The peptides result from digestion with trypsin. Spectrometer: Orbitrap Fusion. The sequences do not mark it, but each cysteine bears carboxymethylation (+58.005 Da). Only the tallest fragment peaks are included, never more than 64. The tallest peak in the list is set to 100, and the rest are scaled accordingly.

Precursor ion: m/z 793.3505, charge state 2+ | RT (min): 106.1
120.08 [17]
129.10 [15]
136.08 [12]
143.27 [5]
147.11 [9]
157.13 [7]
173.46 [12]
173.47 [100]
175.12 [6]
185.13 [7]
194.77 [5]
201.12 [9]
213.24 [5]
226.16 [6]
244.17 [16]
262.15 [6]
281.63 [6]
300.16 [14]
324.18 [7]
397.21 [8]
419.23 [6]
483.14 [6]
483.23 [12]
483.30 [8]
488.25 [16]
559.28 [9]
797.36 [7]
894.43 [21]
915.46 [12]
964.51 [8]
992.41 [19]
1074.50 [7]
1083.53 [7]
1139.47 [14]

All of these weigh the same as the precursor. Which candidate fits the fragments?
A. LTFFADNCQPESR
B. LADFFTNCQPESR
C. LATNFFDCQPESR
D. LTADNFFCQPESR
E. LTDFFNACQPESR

B, namely LADFFTNCQPESR. b and y ions with a match: 3 for A, 7 for B, 4 for C, 3 for D and 3 for E.

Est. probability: 99%
Assignments: 175.12 is y1 +R, 262.15 is y2 +S, 488.25 is y4 +PE, 992.41 is y8, 1139.47 is y9 +F, 185.13 is b2 +LA, 300.16 is b3 +D, 157.13 is a2, 120.08 is imm(F)